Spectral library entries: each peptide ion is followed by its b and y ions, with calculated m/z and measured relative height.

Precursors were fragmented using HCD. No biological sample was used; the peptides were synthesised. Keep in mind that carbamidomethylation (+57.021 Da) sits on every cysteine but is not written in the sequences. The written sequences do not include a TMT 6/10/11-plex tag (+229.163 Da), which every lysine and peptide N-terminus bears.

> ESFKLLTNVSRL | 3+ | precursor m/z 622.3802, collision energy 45
132.102 60 y1
288.203 120 y2
359.213 619 b1
375.235 110 y3
446.245 370 b2
474.303 90 y4
475.789 999 b4++
532.331 699 b5++
588.346 110 y5
588.873 450 b6++
593.313 190 b3
636.914 30 y9++
639.397 260 b7++
689.394 320 y6
696.419 460 b8++
710.448 20 y10++
745.953 40 b9++
753.964 60 y11++
789.469 120 b10++
802.478 250 y7
915.562 110 y8
950.571 20 b4

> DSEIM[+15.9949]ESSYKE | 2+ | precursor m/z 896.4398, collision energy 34
345.197 679 b1
432.229 260 b2
505.318 360 y2
561.272 999 b3
668.382 200 y3
674.356 430 b4
755.414 210 y4
822.913 60 b10++
842.446 360 y5
950.434 40 b6
971.488 170 y6
1037.466 20 b7
1118.524 30 y7
1231.608 20 y8
1447.682 10 y10

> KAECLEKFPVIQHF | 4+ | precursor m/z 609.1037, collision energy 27
166.086 63 y1
294.218 16 b1++
303.145 539 y2
394.258 48 b3++
431.204 48 y3
474.273 16 b4++
516.312 127 b7+++
530.815 16 b5++
544.288 32 y4
565.335 333 b8+++
595.336 63 b6++
630.709 634 b10+++
668.404 571 b11+++
711.090 999 b12+++
740.409 16 y6
756.776 32 b13+++
847.499 32 b8++
945.560 16 b10++
1002.102 32 b11++

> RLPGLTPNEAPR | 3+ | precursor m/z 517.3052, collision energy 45
175.119 795 y1
193.639 540 b1++
250.181 61 b2++
272.172 510 y2
298.708 51 b3++
327.218 438 b4++
342.177 61 y6++
343.209 673 y3
383.760 122 b5++
386.271 357 b1
434.284 347 b6++
472.251 316 y4
482.811 51 b7++
499.355 92 b2
539.832 377 b8++
586.294 662 y5
604.353 92 b9++
653.430 255 b4
683.347 999 y6
766.514 112 b5
784.395 102 y7
867.561 92 b6
897.479 31 y8
954.500 41 y9
1051.553 122 y10
1078.657 31 b8

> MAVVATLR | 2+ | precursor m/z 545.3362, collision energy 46
175.119 859 y1
288.203 100 y2
361.211 340 b1
389.251 50 y3
432.248 689 b2
460.288 70 y4
531.316 999 b3
559.356 70 y5
630.385 609 b4
658.425 60 y6
701.422 370 b5
729.462 150 y7
802.469 50 b6

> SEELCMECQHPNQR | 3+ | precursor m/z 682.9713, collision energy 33
175.119 140 y1
326.170 40 y5++
417.220 50 y3
446.245 40 b2
514.273 999 y4
575.287 270 b3
651.332 250 y5
688.371 370 b4
767.320 50 b10++
779.391 120 y6
848.402 410 b5
939.421 140 y7
979.443 130 b6
1068.464 50 y8
1108.485 200 b7
1268.516 30 b8
1396.574 100 b9